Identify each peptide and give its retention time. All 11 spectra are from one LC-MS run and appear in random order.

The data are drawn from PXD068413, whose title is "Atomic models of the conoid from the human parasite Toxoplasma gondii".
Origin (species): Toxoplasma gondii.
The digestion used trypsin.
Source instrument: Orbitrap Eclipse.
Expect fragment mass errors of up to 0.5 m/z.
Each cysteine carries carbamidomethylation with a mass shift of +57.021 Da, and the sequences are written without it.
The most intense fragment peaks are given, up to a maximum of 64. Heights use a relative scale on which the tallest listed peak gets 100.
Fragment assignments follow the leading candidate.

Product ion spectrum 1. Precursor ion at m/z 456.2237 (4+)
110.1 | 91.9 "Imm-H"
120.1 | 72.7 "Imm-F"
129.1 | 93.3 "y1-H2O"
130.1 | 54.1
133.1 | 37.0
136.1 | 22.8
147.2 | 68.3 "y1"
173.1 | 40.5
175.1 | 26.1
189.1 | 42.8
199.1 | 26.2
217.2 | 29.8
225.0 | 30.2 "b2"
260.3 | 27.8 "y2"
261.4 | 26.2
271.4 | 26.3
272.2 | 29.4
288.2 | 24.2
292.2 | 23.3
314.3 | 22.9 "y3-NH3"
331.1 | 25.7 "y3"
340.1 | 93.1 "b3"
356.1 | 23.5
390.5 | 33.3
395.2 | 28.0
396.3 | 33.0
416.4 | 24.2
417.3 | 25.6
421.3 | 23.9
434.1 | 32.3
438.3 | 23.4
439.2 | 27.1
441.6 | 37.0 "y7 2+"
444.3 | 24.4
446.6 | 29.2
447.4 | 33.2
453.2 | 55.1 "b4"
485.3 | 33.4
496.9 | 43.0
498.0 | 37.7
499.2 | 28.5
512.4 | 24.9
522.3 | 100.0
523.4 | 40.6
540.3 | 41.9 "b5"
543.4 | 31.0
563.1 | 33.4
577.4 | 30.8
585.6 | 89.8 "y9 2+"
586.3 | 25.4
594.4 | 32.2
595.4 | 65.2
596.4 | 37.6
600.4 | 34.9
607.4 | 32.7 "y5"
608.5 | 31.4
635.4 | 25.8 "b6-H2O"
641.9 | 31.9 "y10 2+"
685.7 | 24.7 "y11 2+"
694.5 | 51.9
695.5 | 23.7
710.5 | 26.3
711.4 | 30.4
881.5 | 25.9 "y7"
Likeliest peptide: HSDLSLCQHHFEALK, 99%
Retention time: 32.8 min

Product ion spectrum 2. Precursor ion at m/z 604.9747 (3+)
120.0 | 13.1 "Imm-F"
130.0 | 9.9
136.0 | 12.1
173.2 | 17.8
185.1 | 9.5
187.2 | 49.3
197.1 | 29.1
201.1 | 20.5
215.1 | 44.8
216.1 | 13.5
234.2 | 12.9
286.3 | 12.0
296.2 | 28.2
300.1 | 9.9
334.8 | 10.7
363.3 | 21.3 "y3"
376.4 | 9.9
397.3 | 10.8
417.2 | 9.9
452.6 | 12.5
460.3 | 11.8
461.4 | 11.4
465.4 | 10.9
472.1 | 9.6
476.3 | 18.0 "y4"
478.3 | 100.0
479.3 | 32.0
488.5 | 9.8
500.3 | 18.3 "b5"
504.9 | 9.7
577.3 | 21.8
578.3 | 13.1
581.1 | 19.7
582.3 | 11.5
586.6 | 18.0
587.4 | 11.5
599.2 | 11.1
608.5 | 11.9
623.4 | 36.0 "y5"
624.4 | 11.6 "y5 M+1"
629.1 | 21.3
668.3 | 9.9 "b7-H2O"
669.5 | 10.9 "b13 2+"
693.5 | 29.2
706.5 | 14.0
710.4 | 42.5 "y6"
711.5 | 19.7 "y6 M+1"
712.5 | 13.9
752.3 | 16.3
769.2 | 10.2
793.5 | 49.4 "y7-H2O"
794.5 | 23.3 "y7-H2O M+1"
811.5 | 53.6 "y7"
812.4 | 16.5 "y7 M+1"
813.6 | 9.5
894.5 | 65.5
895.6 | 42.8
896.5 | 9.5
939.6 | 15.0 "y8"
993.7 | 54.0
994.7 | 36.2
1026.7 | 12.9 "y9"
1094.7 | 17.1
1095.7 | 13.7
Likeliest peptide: QLGNSVSTSQTSFLTSR, 99%
Retention time: 53.9 min

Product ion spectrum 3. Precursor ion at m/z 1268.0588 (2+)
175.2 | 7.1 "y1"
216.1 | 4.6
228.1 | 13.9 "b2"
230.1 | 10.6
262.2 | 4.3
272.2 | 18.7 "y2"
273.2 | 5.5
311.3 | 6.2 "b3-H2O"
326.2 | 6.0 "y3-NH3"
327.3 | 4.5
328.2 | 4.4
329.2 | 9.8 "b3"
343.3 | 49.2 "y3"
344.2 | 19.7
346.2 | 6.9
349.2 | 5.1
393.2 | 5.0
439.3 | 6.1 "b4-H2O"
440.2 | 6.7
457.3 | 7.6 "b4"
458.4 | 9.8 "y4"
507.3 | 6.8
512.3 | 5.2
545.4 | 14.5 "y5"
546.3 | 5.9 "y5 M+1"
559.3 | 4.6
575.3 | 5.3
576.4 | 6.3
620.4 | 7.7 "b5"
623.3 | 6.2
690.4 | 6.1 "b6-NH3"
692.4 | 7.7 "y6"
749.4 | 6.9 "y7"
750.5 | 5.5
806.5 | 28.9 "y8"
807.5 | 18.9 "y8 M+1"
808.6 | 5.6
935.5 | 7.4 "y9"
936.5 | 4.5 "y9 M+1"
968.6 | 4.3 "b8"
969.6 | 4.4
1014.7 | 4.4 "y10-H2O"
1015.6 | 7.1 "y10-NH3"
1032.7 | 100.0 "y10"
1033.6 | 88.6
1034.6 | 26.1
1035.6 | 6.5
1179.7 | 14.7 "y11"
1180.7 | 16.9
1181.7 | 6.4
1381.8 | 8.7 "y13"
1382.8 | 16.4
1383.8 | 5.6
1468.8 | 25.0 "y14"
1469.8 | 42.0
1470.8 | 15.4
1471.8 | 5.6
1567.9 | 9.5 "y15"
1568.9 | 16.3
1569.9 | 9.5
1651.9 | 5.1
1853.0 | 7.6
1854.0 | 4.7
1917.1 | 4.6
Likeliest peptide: INTQYSNM[Oxidation]VSDSFPEGGFSDAPR, 99%
Retention time: 68.6 min

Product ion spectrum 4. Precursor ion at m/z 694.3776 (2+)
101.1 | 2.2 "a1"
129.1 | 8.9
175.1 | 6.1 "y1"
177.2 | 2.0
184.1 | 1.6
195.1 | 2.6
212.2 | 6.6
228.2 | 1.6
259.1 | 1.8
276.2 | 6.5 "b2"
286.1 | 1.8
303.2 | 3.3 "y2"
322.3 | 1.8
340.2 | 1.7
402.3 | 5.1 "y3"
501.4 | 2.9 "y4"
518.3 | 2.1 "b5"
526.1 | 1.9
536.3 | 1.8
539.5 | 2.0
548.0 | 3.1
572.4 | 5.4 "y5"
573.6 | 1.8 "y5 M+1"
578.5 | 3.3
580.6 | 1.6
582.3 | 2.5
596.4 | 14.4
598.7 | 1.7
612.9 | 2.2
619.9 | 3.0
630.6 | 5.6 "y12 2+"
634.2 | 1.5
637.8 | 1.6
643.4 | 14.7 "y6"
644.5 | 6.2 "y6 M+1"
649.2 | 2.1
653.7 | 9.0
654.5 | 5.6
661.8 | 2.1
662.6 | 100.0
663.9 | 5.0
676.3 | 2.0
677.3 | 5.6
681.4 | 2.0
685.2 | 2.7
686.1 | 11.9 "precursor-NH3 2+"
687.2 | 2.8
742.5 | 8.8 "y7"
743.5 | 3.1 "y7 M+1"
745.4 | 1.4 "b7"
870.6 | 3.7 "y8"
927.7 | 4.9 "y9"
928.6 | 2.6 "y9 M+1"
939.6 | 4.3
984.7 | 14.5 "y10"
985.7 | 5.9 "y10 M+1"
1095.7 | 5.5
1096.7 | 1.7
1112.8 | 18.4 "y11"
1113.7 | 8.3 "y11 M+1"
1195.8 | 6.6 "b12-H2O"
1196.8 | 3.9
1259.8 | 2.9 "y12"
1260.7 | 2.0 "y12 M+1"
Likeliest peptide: KM[Oxidation]QGGQVAAVVQR, 99%
Retention time: 16.2 min

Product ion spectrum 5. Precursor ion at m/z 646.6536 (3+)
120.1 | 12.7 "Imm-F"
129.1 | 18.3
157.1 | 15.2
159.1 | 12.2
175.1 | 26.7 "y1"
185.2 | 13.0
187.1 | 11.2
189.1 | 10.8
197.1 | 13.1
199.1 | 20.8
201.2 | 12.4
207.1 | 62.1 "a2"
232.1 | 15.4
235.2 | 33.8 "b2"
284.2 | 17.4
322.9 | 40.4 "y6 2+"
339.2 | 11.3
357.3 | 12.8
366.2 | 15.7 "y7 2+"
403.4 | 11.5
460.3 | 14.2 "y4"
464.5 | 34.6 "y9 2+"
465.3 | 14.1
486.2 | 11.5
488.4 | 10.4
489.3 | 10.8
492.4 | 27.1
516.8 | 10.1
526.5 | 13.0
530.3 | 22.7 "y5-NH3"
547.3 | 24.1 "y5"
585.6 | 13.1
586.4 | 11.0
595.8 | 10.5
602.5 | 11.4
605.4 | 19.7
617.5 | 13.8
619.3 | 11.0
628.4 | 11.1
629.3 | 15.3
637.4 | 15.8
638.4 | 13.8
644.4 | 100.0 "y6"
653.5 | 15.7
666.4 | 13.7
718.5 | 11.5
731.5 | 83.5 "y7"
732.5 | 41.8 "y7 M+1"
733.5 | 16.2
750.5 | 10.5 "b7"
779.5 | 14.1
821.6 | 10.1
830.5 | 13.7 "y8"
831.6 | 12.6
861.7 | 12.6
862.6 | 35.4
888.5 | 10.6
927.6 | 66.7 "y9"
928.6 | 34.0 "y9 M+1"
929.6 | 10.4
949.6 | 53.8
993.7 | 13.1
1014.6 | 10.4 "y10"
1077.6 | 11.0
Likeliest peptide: SFLSSLDSSSPVSPSTSPR, 99%
Retention time: 71.8 min

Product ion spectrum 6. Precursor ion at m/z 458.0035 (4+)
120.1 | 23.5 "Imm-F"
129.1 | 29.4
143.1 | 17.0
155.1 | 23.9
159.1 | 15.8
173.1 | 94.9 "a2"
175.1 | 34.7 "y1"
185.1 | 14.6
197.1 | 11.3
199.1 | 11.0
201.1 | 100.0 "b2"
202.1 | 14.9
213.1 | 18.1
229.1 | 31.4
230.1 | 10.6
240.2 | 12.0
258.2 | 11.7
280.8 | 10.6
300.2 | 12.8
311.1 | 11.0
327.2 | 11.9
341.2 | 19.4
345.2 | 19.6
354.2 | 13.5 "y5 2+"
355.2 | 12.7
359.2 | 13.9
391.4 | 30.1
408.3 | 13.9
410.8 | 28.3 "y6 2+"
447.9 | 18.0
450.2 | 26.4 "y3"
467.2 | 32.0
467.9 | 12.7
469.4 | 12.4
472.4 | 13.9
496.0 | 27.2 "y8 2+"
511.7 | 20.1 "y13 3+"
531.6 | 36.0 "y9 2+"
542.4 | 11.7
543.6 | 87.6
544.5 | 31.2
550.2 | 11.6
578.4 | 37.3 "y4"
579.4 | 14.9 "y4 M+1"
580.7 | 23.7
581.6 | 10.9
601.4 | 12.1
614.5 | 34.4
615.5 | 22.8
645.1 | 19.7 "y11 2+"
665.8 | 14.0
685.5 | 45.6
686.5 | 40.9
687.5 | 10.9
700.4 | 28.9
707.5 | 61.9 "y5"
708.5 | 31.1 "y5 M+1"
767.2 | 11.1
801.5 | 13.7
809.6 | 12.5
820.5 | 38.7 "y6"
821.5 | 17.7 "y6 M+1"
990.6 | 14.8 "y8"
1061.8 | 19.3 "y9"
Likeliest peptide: AEPDQKVAGLLEQFKR, 99%
Retention time: 62.5 min

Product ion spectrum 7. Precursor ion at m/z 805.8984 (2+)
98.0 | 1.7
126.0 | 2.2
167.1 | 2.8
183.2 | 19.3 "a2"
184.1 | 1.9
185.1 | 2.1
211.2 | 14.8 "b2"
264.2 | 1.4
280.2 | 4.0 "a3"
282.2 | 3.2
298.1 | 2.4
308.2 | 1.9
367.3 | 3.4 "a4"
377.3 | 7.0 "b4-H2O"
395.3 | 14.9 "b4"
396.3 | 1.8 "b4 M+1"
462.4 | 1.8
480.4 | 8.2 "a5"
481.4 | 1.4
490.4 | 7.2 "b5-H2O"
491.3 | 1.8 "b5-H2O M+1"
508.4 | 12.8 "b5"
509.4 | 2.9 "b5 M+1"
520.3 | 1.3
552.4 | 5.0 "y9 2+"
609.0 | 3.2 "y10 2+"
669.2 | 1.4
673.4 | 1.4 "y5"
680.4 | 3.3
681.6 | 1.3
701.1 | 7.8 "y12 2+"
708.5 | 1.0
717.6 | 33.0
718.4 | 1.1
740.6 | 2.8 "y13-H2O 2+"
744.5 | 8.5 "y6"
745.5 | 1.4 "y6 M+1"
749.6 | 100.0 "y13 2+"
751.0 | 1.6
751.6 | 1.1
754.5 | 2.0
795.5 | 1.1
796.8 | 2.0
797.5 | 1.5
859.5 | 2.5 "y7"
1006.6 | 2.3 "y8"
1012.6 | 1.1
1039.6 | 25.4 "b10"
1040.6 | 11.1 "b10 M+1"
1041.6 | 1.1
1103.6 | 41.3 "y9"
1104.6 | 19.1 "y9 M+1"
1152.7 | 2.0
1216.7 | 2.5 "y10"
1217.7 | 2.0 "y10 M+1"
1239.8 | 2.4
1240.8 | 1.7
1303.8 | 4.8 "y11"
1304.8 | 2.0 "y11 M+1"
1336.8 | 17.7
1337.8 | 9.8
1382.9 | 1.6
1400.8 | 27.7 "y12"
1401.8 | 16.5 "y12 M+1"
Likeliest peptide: LPPSLPFDATSM[Oxidation]YR, 99%
Retention time: 72.0 min

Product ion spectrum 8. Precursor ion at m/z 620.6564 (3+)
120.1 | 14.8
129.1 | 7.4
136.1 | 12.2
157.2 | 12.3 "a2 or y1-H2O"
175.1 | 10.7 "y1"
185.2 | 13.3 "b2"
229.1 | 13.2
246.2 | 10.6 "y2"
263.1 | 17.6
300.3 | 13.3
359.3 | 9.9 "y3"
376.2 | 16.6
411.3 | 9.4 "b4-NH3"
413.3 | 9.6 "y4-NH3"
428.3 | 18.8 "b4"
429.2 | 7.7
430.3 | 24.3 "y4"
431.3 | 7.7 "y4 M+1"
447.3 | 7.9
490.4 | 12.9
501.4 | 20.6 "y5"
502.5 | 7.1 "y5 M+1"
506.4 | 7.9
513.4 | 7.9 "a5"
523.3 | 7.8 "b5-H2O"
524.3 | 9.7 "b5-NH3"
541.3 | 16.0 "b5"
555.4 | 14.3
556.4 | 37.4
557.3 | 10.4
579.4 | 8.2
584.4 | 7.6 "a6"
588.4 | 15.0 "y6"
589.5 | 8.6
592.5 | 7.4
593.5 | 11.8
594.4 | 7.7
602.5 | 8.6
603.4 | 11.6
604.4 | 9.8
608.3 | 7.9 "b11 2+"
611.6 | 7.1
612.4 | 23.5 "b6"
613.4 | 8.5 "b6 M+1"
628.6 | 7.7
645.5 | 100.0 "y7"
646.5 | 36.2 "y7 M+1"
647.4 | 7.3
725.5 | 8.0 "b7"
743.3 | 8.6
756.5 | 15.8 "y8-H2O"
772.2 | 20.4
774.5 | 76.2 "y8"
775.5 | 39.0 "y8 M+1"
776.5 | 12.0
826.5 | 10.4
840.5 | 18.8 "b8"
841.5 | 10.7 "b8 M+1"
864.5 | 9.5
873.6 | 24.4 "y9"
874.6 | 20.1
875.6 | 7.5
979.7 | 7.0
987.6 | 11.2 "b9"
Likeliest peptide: LAQDLALDM[Oxidation]VEGSAALAR, 99%
Retention time: 72.5 min

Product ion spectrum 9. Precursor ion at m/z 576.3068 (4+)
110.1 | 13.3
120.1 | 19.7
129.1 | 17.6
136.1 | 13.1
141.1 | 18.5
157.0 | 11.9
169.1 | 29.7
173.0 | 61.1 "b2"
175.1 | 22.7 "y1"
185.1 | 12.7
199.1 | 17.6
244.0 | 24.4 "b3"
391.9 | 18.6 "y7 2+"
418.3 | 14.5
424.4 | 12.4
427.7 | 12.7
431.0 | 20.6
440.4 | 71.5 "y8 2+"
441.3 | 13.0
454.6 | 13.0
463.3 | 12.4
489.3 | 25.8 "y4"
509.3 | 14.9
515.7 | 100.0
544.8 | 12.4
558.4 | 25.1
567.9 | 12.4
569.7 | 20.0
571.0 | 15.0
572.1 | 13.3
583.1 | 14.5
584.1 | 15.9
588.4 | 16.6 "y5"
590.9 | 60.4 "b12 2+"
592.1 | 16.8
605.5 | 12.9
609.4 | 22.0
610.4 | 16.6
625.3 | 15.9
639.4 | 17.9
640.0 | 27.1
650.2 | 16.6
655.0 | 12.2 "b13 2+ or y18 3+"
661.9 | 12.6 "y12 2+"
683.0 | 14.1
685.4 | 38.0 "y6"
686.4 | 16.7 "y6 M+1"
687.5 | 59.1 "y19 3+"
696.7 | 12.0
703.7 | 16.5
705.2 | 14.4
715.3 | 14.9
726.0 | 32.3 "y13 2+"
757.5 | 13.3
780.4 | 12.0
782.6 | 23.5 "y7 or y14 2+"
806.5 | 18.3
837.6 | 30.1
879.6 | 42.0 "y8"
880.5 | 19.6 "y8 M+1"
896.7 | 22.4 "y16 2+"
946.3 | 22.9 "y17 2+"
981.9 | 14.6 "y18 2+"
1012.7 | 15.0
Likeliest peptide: DGAPAVDLLQEAKDPPPVEGKR, 99%
Retention time: 61.6 min

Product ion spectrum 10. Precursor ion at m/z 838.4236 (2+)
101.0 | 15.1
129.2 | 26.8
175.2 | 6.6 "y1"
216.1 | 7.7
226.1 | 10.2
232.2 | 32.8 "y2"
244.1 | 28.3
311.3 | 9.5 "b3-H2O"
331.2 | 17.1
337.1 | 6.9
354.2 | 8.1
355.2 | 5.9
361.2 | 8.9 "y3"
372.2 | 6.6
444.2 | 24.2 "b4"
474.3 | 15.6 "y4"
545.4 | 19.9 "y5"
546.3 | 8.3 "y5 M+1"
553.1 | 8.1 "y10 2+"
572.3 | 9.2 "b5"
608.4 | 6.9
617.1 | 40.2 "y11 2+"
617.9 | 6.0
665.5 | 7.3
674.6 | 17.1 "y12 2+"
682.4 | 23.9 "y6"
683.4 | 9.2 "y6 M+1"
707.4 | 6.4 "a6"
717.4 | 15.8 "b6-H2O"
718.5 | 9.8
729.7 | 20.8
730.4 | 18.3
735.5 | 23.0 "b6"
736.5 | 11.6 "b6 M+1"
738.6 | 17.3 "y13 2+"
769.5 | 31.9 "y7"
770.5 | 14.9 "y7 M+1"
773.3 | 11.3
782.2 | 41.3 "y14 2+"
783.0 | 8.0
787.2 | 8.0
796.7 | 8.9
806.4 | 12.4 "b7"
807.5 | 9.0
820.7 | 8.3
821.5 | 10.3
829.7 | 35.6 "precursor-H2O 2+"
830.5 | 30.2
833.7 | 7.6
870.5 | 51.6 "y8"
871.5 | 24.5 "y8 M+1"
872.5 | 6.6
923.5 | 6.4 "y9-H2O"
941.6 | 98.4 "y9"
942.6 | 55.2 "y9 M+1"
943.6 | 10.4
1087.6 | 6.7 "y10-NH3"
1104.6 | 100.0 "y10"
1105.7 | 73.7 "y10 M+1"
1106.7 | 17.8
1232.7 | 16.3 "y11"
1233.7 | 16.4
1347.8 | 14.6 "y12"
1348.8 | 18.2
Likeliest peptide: LSQDKYATSHALEGR, 99%
Retention time: 17.8 min

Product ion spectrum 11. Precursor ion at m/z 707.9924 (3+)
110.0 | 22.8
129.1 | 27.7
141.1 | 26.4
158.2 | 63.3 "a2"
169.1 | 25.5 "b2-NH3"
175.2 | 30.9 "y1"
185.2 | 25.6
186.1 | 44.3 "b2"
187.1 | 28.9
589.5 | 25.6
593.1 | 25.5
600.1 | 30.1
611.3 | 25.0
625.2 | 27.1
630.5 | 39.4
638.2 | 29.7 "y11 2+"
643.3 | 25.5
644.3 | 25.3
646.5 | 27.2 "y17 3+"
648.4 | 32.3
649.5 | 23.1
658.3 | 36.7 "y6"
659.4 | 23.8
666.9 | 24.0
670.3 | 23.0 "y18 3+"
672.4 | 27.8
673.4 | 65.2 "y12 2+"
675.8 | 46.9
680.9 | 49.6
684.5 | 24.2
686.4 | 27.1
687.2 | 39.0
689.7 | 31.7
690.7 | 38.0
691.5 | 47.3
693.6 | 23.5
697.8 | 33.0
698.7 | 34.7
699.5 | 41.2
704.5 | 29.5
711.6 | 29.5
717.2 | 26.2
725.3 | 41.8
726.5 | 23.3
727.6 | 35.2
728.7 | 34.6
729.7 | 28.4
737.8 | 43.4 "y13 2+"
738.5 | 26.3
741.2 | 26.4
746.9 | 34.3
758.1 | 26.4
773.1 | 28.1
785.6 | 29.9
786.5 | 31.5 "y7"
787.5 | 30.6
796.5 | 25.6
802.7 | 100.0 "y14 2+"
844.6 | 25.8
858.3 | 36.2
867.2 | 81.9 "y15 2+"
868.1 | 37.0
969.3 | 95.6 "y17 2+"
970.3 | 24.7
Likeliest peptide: NAGM[Oxidation]EEEATEEEKLEALGR, 99%
Retention time: 48.8 min